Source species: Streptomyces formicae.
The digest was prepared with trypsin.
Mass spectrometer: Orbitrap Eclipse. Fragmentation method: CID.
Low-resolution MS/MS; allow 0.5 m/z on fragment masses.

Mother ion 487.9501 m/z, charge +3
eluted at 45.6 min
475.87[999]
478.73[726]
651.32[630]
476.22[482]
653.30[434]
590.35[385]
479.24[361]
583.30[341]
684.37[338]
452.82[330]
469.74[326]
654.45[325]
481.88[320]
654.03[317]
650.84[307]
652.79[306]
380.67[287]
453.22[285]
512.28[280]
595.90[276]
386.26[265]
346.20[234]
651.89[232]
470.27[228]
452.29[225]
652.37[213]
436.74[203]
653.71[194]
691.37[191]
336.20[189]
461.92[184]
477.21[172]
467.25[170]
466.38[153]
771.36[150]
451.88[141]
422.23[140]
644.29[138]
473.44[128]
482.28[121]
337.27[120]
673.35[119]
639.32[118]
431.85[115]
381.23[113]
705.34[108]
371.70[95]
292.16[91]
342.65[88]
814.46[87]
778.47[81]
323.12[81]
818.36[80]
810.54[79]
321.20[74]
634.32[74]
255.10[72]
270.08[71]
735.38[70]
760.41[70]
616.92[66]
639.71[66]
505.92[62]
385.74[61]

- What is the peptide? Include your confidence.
  (tmtpro)-TALTSTASHIR (near certain, 99%)

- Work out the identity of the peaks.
  475.87: b7(2+)
590.35: b3
583.30: y5
684.37: y6
481.88: prec-H2O(3+)
512.28: y4
386.26: y7(2+)
436.74: y8(2+)
691.37: b4
771.36: y7
644.29: b10(2+)
673.35: b4-H2O
292.16: y5(2+)
342.65: y6(2+)
778.47: b5
270.08: y2-H2O
760.41: b5-H2O

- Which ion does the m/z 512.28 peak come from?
  The peak at m/z 512.28 is the ion y4, which here means the last 4 residues (SHIR), charge 1+.

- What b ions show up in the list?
  b3, b4, b5, b7 and b10.